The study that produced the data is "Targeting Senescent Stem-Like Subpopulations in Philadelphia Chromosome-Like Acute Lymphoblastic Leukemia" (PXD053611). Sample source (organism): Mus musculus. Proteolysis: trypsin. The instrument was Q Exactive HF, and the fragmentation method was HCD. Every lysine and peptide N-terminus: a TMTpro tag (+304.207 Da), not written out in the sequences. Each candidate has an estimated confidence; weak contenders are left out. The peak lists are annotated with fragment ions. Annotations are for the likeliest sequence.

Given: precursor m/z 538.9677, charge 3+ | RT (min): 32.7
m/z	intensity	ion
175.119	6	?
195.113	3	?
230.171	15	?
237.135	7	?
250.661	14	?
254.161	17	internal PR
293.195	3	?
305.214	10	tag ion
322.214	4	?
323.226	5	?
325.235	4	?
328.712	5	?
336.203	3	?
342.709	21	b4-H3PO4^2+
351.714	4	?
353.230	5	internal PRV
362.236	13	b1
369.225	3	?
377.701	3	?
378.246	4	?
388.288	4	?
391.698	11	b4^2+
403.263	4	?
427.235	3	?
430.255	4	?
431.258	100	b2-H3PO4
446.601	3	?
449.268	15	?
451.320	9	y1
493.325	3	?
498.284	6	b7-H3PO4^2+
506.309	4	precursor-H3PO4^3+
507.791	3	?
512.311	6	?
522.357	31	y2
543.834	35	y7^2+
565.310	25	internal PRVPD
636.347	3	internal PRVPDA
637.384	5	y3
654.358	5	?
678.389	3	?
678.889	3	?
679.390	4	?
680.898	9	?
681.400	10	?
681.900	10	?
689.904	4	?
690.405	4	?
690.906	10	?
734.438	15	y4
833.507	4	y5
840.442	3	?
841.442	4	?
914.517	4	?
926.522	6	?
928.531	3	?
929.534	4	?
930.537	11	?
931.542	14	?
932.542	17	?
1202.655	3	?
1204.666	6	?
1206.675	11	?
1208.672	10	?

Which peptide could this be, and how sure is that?
GS[+79.9663]PRVPDAK
Confidence: 99%

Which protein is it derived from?
Chromodomain-helicase-DNA-binding protein 4 (Chd4, Q6PDQ2), residues 269 to 277.

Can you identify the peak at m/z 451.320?
m/z: 451.320 | Ion: y1 | Description: the last residue (K), charge 1+

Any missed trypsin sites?
Count: 1. Location: after R4.

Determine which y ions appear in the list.
y1, y2, y3, y4, y5 and y7.